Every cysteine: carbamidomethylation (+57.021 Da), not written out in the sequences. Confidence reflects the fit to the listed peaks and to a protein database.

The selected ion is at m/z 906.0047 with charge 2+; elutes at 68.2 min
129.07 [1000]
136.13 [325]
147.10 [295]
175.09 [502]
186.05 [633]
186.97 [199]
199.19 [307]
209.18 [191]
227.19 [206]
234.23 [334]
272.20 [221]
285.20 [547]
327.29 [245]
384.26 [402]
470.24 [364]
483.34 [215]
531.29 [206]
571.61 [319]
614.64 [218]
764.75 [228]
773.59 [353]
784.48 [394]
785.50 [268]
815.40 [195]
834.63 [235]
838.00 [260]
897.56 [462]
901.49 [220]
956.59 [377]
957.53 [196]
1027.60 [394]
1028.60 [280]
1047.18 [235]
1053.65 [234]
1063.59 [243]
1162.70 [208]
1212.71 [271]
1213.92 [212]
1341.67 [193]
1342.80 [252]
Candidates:
  KLLDQ(deam)GQAGDNVGLLLR, 65%
  KLLDQGQ(deam)AGDNVGLLLR, 25%
The peaks do not settle the modification site.
Source protein: Elongation factor Tu (tuf, A0QS98)
Peak annotations, taking the likeliest candidate:
y1	175.09
a3	327.29
b4	470.24
y5	571.61
b7 or y7	784.48
y9	956.59
y9 M+1	957.53
y10	1027.60
y10 M+1	1028.60
y12	1212.71
y13	1341.67

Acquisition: The sample originates from Mycolicibacterium smegmatis. Recorded for this sample: material: whole cells; medium: Middlebrook 7H9; time: mid-exponential phase (OD600 0.8); genotype: wild type. Cleavage enzyme: trypsin. Acquisition instrument: Orbitrap Fusion. Expect fragment mass errors of up to 0.5 m/z.